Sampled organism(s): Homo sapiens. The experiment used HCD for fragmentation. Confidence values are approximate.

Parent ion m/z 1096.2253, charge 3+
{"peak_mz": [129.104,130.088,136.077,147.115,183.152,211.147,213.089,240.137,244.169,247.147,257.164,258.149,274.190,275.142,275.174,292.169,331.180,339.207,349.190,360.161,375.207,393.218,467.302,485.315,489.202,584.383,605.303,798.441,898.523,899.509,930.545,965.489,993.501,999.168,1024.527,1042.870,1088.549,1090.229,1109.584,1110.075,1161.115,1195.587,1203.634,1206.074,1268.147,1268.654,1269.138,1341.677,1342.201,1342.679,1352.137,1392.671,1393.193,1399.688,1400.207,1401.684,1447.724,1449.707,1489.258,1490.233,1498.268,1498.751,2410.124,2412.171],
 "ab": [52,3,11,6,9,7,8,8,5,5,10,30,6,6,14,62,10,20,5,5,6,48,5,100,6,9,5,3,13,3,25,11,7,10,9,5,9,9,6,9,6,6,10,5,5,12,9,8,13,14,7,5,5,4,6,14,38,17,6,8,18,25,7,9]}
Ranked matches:
1. YKTPDFESTGLYSAM[+15.9949]PRDILIVVGNEIIE (prob. 90%)
Modified residues: oxidation on M15
Formula: C148H232N34O48S
Calculated mass: 3285.6479 Da
Explained intensity: 35%
Order taken from the database: Y1-K2, P4-D5, S8-T9, G10-L11, Y12-S13, A14-E29
Matched peaks:
136.077  Imm-Y
275.142  b2-NH3
292.169  b2
375.207  b3-H2O
393.218  b3
489.202  int. PDFE
605.303  b5
899.509  y16++
965.489  y26+++
999.168  y27+++
1024.527  y18++
1090.229  precursor-H2O+++
1109.584  y20++
1203.634  y22++
1268.147  y23++
1268.654  y23++ 13C
1341.677  y24++
1447.724  y26++
1489.258  y27-H2O++
1498.268  y27++